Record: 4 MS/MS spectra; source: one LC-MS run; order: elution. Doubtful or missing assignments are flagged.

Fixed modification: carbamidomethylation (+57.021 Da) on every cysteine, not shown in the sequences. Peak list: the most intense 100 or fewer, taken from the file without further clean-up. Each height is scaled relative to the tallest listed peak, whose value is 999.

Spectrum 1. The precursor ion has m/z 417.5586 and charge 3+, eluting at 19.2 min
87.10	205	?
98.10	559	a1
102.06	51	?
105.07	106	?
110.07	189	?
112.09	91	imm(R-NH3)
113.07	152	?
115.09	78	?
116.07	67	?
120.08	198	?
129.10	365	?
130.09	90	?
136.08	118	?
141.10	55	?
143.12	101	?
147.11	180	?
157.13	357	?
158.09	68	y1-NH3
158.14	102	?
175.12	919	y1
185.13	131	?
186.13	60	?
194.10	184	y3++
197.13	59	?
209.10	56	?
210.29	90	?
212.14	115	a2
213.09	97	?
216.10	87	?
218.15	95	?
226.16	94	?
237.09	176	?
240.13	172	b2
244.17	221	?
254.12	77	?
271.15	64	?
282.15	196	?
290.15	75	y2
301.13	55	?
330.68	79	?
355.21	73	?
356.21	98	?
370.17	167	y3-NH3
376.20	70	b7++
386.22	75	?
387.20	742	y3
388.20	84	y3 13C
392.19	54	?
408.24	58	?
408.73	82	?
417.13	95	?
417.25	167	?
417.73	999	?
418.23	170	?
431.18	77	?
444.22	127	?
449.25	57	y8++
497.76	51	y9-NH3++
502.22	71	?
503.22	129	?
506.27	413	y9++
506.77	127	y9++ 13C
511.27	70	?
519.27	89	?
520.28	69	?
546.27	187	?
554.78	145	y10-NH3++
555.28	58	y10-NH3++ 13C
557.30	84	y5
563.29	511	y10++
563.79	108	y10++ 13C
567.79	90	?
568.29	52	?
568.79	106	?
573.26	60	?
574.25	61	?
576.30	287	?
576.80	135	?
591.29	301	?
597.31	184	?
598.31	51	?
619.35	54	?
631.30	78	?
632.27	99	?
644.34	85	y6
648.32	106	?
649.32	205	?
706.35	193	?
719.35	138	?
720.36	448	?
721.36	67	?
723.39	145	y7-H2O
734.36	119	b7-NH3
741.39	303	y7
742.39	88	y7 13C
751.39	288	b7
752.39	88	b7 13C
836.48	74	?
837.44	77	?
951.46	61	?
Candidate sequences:
1) [Delta:H(2)C(2)]-VNNRPSGIPDR (confidence 0.85)
Calculated mass: 1249.6527 Da; Share of listed intensity explained: 38%; Neutral mass: 1249.654 Da

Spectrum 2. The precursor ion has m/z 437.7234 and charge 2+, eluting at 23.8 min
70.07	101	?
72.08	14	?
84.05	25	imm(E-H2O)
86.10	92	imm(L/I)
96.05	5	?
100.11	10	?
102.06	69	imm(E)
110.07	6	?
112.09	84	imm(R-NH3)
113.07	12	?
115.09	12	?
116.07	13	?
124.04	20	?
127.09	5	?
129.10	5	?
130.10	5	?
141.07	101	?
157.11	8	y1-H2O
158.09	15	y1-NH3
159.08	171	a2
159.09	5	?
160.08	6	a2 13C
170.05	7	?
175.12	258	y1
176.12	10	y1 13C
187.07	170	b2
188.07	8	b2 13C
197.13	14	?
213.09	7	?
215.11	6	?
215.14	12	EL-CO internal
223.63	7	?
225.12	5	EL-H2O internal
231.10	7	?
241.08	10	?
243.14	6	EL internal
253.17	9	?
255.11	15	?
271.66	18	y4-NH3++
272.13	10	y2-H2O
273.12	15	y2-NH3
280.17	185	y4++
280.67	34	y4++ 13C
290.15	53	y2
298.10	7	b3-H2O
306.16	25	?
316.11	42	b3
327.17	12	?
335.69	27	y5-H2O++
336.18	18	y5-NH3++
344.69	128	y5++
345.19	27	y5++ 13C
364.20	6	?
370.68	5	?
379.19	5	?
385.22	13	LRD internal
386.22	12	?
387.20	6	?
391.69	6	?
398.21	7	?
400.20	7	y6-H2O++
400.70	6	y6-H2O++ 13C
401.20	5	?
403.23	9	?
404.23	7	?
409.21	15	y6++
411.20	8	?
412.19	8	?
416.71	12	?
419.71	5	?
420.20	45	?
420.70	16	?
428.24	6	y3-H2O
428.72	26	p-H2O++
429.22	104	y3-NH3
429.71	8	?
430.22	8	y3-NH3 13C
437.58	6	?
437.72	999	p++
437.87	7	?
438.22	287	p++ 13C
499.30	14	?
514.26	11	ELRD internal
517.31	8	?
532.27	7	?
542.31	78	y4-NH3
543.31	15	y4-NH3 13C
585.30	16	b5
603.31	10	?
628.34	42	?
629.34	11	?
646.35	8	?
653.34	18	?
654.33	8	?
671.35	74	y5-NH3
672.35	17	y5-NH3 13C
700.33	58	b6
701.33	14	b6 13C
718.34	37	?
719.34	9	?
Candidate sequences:
1) GEELRDR (confidence 0.95)
Calculated mass: 873.4304 Da; Share of listed intensity explained: 81%; Neutral mass: 873.432 Da

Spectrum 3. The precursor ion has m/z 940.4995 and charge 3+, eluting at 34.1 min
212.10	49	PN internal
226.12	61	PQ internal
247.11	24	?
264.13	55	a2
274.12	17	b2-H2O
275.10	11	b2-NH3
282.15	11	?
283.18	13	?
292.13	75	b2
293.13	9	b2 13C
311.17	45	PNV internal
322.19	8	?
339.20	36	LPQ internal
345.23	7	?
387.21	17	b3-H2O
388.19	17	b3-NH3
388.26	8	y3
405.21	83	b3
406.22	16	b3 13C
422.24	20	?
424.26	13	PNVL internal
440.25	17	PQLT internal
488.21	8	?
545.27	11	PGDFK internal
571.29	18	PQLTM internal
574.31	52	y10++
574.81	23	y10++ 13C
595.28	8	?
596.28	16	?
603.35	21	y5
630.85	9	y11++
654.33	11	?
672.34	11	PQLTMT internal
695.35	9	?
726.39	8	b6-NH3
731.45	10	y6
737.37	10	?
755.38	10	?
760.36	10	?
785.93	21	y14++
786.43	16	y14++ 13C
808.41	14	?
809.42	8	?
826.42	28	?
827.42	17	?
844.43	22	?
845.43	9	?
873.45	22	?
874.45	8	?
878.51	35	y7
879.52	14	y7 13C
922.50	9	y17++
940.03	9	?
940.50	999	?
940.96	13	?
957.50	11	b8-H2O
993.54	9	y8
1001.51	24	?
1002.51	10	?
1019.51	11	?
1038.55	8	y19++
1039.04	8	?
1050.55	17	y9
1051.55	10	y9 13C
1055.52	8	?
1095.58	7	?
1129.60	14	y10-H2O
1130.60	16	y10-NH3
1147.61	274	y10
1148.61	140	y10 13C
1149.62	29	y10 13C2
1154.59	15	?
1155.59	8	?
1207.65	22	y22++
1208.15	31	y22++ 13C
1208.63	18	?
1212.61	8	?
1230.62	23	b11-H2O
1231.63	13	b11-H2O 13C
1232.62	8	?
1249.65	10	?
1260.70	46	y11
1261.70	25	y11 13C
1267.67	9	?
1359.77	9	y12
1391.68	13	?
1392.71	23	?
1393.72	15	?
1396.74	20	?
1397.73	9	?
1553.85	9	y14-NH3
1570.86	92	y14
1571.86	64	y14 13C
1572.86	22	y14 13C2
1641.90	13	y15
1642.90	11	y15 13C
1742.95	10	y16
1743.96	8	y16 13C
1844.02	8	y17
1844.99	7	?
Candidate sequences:
1) QYLPQLTMTTAPNVLPGDFKSQLQK with an M+1 precursor (confidence 0.99)
Calculated mass: 2817.4735 Da; Share of listed intensity explained: 53%; Neutral mass: 2818.477 Da (M+1 peak)

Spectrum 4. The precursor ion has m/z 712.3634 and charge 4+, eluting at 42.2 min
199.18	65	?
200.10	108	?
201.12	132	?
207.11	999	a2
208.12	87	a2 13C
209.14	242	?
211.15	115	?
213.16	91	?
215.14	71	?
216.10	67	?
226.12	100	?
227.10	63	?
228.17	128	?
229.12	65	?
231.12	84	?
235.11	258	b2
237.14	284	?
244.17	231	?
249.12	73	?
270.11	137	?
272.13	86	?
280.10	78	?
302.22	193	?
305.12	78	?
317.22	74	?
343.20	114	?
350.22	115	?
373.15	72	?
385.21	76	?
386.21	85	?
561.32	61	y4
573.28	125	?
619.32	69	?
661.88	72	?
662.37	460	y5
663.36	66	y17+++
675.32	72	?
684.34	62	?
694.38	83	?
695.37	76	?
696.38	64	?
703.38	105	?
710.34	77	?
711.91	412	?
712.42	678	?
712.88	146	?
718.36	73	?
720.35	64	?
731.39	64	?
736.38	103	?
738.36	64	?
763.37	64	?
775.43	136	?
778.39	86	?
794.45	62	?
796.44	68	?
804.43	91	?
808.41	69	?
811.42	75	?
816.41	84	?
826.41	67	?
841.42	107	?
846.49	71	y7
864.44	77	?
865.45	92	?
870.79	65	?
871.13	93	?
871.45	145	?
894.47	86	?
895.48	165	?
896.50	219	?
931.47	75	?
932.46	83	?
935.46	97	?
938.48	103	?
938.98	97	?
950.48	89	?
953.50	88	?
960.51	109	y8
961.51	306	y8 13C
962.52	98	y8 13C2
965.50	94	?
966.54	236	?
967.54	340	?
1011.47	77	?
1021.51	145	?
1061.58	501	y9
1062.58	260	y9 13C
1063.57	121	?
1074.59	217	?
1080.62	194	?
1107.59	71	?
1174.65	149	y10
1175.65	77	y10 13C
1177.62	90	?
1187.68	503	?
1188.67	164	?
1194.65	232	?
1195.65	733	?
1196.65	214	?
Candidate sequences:
1) SFAQAQ[Deamidated]SHIFVETSHITNALTWLSR with an M+1 precursor (confidence 0.40)
2) SFAQ[Deamidated]AQSHIFVETSHITNALTWLSR with an M+1 precursor (confidence 0.30)
3) SFAQAQSHIFVETSHITN[Deamidated]ALTWLSR with an M+1 precursor (confidence 0.05)
Neutral mass: 2845.424 Da (M+1 peak)

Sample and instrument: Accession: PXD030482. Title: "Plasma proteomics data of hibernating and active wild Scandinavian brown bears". Species of origin: Ursus arctos arctos. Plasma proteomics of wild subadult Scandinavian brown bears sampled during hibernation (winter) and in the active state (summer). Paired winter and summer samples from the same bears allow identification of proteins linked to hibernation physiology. Sample details: material: blood plasma (EDTA); extract: 50K MWCO filter permeate. The digest was prepared with trypsin. Instrument used: Q Exactive HF. Fragmentation used: HCD.